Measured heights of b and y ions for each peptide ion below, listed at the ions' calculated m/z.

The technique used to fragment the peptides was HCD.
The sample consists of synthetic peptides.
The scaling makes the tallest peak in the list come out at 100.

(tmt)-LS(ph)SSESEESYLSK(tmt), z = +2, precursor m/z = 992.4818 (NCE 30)
mz: 343.254 int: 84 id: b1+
mz: 376.276 int: 96 id: y1+
mz: 463.308 int: 100 id: y2+
mz: 510.253 int: 29 id: b2+
mz: 576.392 int: 49 id: y3+
mz: 597.285 int: 8 id: b3+
mz: 684.317 int: 5 id: b4+
mz: 739.455 int: 28 id: y4+
mz: 813.359 int: 20 id: b5+
mz: 826.487 int: 54 id: y5+
mz: 900.391 int: 4 id: b6+
mz: 1084.572 int: 17 id: y7+
mz: 1158.476 int: 9 id: b8+
mz: 1171.604 int: 43 id: y8+
mz: 1245.509 int: 4 id: b9+
mz: 1300.647 int: 15 id: y9+
mz: 1387.679 int: 17 id: y10+
mz: 1474.711 int: 43 id: y11+
mz: 1641.709 int: 6 id: y12+

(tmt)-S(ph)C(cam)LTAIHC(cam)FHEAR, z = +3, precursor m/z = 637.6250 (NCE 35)
mz: 175.119 int: 46 id: y1+
mz: 246.156 int: 64 id: y2+
mz: 256.632 int: 5 id: y4++
mz: 375.199 int: 14 id: y3+
mz: 397.169 int: 12 id: b1+
mz: 410.182 int: 7 id: y6++
mz: 478.711 int: 49 id: y7++
mz: 512.258 int: 30 id: y4+
mz: 535.253 int: 4 id: y8++
mz: 546.759 int: 9 id: b7++
mz: 557.199 int: 10 id: b2+
mz: 626.774 int: 7 id: b8++
mz: 659.326 int: 55 id: y5+
mz: 670.283 int: 14 id: b3+
mz: 819.357 int: 100 id: y6+
mz: 842.368 int: 17 id: b5+
mz: 955.452 int: 21 id: b6+
mz: 956.416 int: 60 id: y7+
mz: 1069.500 int: 11 id: y8+
mz: 1140.537 int: 5 id: y9+
mz: 1241.584 int: 4 id: y10+

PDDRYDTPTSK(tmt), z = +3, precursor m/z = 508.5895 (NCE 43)
mz: 213.087 int: 5 id: b2+
mz: 242.611 int: 2 id: b4++
mz: 324.143 int: 3 id: b5++
mz: 328.114 int: 3 id: b3+
mz: 331.208 int: 6 id: y4++
mz: 376.276 int: 43 id: y1+
mz: 381.656 int: 28 id: b6++
mz: 432.180 int: 2 id: b7++
mz: 463.308 int: 100 id: y2+
mz: 484.215 int: 7 id: b4+
mz: 564.355 int: 72 id: y3+
mz: 598.827 int: 2 id: y8++
mz: 647.278 int: 3 id: b5+
mz: 656.341 int: 4 id: y9++
mz: 661.408 int: 24 id: y4+
mz: 713.854 int: 6 id: y10++
mz: 762.305 int: 47 id: b6+
mz: 762.456 int: 4 id: y5+
mz: 863.353 int: 14 id: b7+

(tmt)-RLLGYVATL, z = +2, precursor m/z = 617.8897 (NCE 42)
mz: 132.102 int: 27 id: y1+
mz: 233.150 int: 53 id: y2+
mz: 304.187 int: 2 id: y3+
mz: 335.234 int: 34 id: b4++
mz: 386.271 int: 17 id: b1+
mz: 416.766 int: 100 id: b5++
mz: 466.300 int: 72 id: b6++
mz: 499.355 int: 3 id: b2+
mz: 501.819 int: 39 id: b7++
mz: 552.342 int: 5 id: b8++
mz: 612.439 int: 4 id: b3+
mz: 669.461 int: 21 id: b4+
mz: 832.524 int: 49 id: b5+
mz: 931.593 int: 19 id: b6+
mz: 1002.630 int: 8 id: b7+

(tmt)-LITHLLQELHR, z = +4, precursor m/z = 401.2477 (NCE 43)
mz: 156.593 int: 17 id: y2++
mz: 175.119 int: 85 id: y1+
mz: 213.135 int: 4 id: y3++
mz: 312.178 int: 67 id: y2+
mz: 343.254 int: 97 id: b1+
mz: 347.726 int: 67 id: b4++
mz: 404.268 int: 15 id: b5++
mz: 425.262 int: 25 id: y3+
mz: 456.338 int: 64 id: b2+
mz: 554.305 int: 17 id: y4+
mz: 557.386 int: 100 id: b3+
mz: 682.363 int: 11 id: y5+
mz: 694.445 int: 33 id: b4+
mz: 795.447 int: 12 id: y6+
mz: 908.531 int: 3 id: y7+

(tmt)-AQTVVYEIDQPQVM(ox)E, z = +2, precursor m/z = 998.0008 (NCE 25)
mz: 295.096 int: 30 id: y2+
mz: 394.164 int: 22 id: y3+
mz: 429.266 int: 2 id: b2+
mz: 522.223 int: 2 id: y4+
mz: 530.314 int: 2 id: b3+
mz: 619.276 int: 100 id: y5+
mz: 629.382 int: 13 id: b4+
mz: 728.450 int: 24 id: b5+
mz: 747.334 int: 3 id: y6+
mz: 862.361 int: 1 id: y7+
mz: 891.514 int: 12 id: b6+
mz: 975.445 int: 2 id: y8+
mz: 1020.556 int: 19 id: b7+
mz: 1133.640 int: 14 id: b8+
mz: 1248.667 int: 12 id: b9+
mz: 1376.726 int: 32 id: b10+
mz: 1601.837 int: 2 id: b12+

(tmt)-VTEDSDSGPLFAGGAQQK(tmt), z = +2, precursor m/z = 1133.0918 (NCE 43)
mz: 329.239 int: 97 id: b1+
mz: 376.276 int: 78 id: y1+
mz: 430.286 int: 42 id: b2+
mz: 504.334 int: 41 id: y2+
mz: 559.329 int: 35 id: b3+
mz: 632.393 int: 25 id: y3+
mz: 674.356 int: 100 id: b4+
mz: 703.430 int: 16 id: y4+
mz: 760.451 int: 16 id: y5+
mz: 761.388 int: 14 id: b5+
mz: 817.473 int: 34 id: y6+
mz: 876.415 int: 72 id: b6+
mz: 888.510 int: 25 id: y7+
mz: 963.447 int: 21 id: b7+
mz: 1020.468 int: 33 id: b8+
mz: 1035.578 int: 10 id: y8+
mz: 1117.521 int: 8 id: b9+
mz: 1230.605 int: 11 id: b10+
mz: 1245.715 int: 5 id: y10+
mz: 1377.674 int: 6 id: b11+
mz: 1389.769 int: 4 id: y12+
mz: 1448.711 int: 3 id: b12+

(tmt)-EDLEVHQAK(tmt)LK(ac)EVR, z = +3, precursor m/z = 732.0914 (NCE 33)
mz: 175.119 int: 56 id: y1+
mz: 274.187 int: 100 id: y2+
mz: 359.213 int: 17 id: b1+
mz: 403.230 int: 6 id: y3+
mz: 474.240 int: 66 id: b2+
mz: 476.750 int: 17 id: b6++
mz: 522.342 int: 6 id: y6++
mz: 540.780 int: 20 id: b7++
mz: 557.861 int: 11 id: y7++
mz: 573.336 int: 5 id: y4+
mz: 576.298 int: 5 id: b8++
mz: 587.324 int: 14 id: b3+
mz: 621.890 int: 35 id: y8++
mz: 686.420 int: 14 id: y5+
mz: 690.420 int: 34 id: y9++
mz: 716.366 int: 61 id: b4+
mz: 739.954 int: 49 id: y10++
mz: 754.927 int: 16 id: b9++
mz: 804.475 int: 10 id: y11++
mz: 811.469 int: 14 id: b10++
mz: 815.435 int: 42 id: b5+
mz: 861.017 int: 50 id: y12++
mz: 896.522 int: 11 id: b11++
mz: 918.531 int: 15 id: y13++
mz: 952.494 int: 13 id: b6+
mz: 961.043 int: 62 id: b12++
mz: 1010.578 int: 29 id: b13++
mz: 1043.677 int: 5 id: y6+
mz: 1114.715 int: 15 id: y7+
mz: 1242.773 int: 6 id: y8+

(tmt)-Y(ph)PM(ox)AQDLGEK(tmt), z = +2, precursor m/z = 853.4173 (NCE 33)
mz: 376.276 int: 30 id: y1+
mz: 473.200 int: 100 id: b1+
mz: 505.318 int: 6 id: y2+
mz: 562.340 int: 20 id: y3+
mz: 570.253 int: 2 id: b2+
mz: 617.321 int: 6 id: y9++
mz: 675.424 int: 41 id: y4+
mz: 717.288 int: 3 id: b3+
mz: 788.325 int: 2 id: b4+
mz: 790.451 int: 12 id: y5+
mz: 916.384 int: 1 id: b5+
mz: 918.509 int: 5 id: y6+
mz: 989.547 int: 8 id: y7+
mz: 1031.411 int: 9 id: b6+
mz: 1144.495 int: 2 id: b7+
mz: 1233.635 int: 12 id: y9+
mz: 1330.559 int: 3 id: b9+

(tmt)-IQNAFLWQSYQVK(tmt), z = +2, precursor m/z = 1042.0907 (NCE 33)
mz: 343.254 int: 62 id: b1+
mz: 376.276 int: 100 id: y1+
mz: 471.313 int: 38 id: b2+
mz: 475.344 int: 46 id: y2+
mz: 585.356 int: 38 id: b3+
mz: 603.403 int: 31 id: y3+
mz: 656.393 int: 46 id: b4+
mz: 766.466 int: 23 id: y4+
mz: 803.461 int: 62 id: b5+
mz: 853.498 int: 46 id: y5+
mz: 916.545 int: 69 id: b6+
mz: 981.557 int: 38 id: y6+
mz: 1102.625 int: 23 id: b7+
mz: 1167.636 int: 38 id: y7+
mz: 1230.683 int: 15 id: b8+
mz: 1280.720 int: 15 id: y8+
mz: 1427.788 int: 15 id: y9+

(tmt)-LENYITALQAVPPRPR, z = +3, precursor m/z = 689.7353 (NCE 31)
mz: 175.119 int: 52 id: y1+
mz: 272.172 int: 22 id: y2+
mz: 311.693 int: 38 id: y5++
mz: 343.254 int: 20 id: b1+
mz: 361.227 int: 6 id: y6++
mz: 428.273 int: 6 id: y3+
mz: 460.775 int: 7 id: y8++
mz: 472.297 int: 12 id: b2+
mz: 525.326 int: 6 id: y4+
mz: 586.340 int: 13 id: b3+
mz: 622.378 int: 100 id: y5+
mz: 749.403 int: 28 id: b4+
mz: 792.484 int: 16 id: y7+
mz: 862.487 int: 29 id: b5+
mz: 862.976 int: 9 id: y15++
mz: 898.517 int: 13 id: b14++
mz: 920.542 int: 19 id: y8+
mz: 963.535 int: 10 id: b6+
mz: 1034.572 int: 25 id: b7+
mz: 1147.656 int: 13 id: b8+

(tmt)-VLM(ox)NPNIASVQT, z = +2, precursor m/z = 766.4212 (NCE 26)
mz: 248.124 int: 57 id: y2+
mz: 329.239 int: 9 id: b1+
mz: 347.193 int: 7 id: y3+
mz: 434.225 int: 7 id: y4+
mz: 505.262 int: 5 id: y5+
mz: 589.358 int: 14 id: b3+
mz: 703.401 int: 71 id: b4+
mz: 914.497 int: 75 id: b6+
mz: 1027.581 int: 79 id: b7+
mz: 1098.618 int: 79 id: b8+
mz: 1185.650 int: 71 id: b9+
mz: 1284.718 int: 100 id: b10+

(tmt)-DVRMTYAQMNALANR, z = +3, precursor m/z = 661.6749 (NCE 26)
mz: 175.119 int: 25 id: y1+
mz: 345.197 int: 100 id: b1+
mz: 597.811 int: 50 id: b8++
mz: 755.871 int: 25 id: b11++
mz: 819.914 int: 75 id: y14++

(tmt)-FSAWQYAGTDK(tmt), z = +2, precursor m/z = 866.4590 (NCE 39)
mz: 376.276 int: 100 id: y1+
mz: 377.239 int: 35 id: b1+
mz: 464.271 int: 49 id: b2+
mz: 491.303 int: 21 id: y2+
mz: 535.308 int: 69 id: b3+
mz: 592.350 int: 8 id: y3+
mz: 649.372 int: 36 id: y4+
mz: 720.409 int: 43 id: y5+
mz: 721.387 int: 46 id: b4+
mz: 849.446 int: 55 id: b5+
mz: 883.472 int: 32 id: y6+
mz: 1011.531 int: 14 id: y7+
mz: 1012.509 int: 23 id: b6+
mz: 1083.546 int: 13 id: b7+
mz: 1140.568 int: 6 id: b8+
mz: 1197.610 int: 11 id: y8+
mz: 1268.647 int: 5 id: y9+
mz: 1355.679 int: 11 id: y10+
mz: 1356.642 int: 16 id: b10+